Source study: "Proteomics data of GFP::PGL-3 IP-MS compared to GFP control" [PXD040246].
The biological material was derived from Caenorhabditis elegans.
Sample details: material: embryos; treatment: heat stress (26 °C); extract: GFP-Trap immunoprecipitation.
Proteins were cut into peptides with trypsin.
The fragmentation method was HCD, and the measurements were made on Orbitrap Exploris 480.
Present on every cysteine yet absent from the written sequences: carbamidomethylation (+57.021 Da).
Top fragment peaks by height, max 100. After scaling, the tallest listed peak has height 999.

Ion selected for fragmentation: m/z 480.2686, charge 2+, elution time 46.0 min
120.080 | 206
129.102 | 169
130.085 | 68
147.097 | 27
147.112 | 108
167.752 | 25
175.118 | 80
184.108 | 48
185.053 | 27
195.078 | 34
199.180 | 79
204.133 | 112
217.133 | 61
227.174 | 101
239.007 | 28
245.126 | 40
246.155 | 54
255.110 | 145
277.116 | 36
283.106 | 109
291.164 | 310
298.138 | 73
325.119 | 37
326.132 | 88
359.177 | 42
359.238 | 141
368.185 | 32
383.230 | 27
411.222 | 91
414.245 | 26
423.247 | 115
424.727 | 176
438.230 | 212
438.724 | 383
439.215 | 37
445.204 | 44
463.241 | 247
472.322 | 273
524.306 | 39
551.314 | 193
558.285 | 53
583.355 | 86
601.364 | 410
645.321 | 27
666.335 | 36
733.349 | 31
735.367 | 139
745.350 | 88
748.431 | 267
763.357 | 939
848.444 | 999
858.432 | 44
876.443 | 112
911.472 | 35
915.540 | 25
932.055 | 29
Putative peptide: NPFELLAR, 99%
Calculated mass: 958.5236 Da
Precursor mass error: -1.0 ppm
Explained intensity: 23%
Backbone bonds with an ion: 7 of 7
Protein match: DNA replication licensing factor MCM3 (mcm-3, Q9XVR7)
Protein's organism: Caenorhabditis elegans
Observed mass: 958.523 Da
Explained peaks:
601.364  y_5
472.322  y_4
748.431  y_6
120.080  imm(F)
359.238  y_3
423.247  y_7^2+
583.355  y_5-18
175.118  y_1
246.155  y_2
184.108  a_2
195.078  b_2-17